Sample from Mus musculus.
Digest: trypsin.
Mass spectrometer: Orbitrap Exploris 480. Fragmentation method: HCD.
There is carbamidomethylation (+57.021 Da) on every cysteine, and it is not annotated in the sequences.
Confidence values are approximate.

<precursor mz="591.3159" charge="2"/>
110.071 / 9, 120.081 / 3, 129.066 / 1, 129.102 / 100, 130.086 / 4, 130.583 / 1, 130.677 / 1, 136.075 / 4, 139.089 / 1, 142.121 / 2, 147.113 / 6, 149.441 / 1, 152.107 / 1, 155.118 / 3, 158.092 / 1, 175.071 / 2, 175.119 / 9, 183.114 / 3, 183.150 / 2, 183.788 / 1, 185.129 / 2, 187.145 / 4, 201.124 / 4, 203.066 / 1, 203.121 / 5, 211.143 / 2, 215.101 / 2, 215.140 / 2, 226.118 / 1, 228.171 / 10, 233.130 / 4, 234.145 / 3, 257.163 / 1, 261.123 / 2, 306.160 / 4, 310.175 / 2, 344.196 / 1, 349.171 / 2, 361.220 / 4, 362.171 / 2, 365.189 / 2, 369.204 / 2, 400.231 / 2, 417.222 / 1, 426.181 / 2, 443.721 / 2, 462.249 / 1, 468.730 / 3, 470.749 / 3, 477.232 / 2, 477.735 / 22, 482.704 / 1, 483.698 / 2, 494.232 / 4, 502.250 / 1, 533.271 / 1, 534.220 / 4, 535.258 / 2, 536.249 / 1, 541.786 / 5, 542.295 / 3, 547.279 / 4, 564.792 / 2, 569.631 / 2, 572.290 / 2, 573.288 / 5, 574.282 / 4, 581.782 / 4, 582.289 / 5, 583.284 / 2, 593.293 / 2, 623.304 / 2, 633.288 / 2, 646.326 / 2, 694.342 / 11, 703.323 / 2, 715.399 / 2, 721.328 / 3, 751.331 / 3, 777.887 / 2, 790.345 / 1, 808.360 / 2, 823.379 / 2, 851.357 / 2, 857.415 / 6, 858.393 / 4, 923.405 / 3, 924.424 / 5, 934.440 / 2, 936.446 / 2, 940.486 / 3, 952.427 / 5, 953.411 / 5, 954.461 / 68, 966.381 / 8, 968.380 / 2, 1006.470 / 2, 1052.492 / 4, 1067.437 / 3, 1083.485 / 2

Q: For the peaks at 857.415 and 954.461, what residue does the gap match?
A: A residue mass of 97.053, that of proline (P), matches the observed gap of 97.046.

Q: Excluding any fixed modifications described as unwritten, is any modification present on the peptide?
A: Modifications to report: none.

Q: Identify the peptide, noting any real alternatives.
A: VKPYTVEMSK [99%]

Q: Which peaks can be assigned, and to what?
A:
| m/z | ion |
|---|---|
| 129.102 | y1-H2O |
| 130.086 | y1-NH3 |
| 136.075 | Y immonium |
| 147.113 | y1 |
| 211.143 | b2-NH3 |
| 228.171 | b2 |
| 234.145 | y2 |
| 362.171 | int PYT |
| 365.189 | y3 |
| 468.730 | y8-H2O 2+ |
| 477.735 | y8 2+ |
| 494.232 | y4 |
| 533.271 | y9-NH3 2+ |
| 541.786 | y9 2+ |
| 593.293 | y5 |
| 694.342 | y6 |
| 721.328 | int PYTVEM |
| 857.415 | y7 |
| 936.446 | y8-H2O |
| 954.461 | y8 |

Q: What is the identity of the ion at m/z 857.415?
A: m/z 857.415 corresponds to y7, i.e. the last 7 residues (YTVEMSK), charge 1+.

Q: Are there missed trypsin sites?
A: Zero missed sites.

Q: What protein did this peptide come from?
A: COMM domain-containing protein 8 (Commd8, Q9CZG3), residues 153 to 162.

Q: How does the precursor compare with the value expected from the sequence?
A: +0.9 ppm, based on a calculated m/z of 591.3154.